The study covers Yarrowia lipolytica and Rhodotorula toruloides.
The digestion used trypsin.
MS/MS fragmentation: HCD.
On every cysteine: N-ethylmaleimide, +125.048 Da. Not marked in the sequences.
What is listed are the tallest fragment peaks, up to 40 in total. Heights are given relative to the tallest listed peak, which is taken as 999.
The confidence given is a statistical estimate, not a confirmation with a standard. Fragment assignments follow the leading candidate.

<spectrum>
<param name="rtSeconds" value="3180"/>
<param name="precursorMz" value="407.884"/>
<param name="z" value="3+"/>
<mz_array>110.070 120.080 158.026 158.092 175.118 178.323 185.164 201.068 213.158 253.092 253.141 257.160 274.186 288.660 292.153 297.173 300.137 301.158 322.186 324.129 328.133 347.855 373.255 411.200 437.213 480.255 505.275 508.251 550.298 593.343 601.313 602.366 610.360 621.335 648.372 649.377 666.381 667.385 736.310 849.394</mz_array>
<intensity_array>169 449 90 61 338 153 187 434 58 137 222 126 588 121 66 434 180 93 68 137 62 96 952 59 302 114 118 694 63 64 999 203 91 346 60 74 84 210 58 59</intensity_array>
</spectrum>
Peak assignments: 601.313 [y4]; 373.255 [y3]; 508.251 [b5]; 274.186 [y2]; 621.335 [b6]; 175.118 [y1]; 437.213 [b4]; 300.137 [int(CV-CO)]; 110.070 [immonium H]; 253.092 [int(HD)]; 324.129 [int(HDA)]; 257.160 [y2-NH3]; 480.255 [a5]; 301.158 [y4++]; 322.186 [b3]; 593.343 [a6]; 328.133 [int(CV)]; 158.092 [y1-NH3]; 849.394 [b7]
Proposed sequence: ALHDALCVVR - 60%; ALHDAICVVR - 35%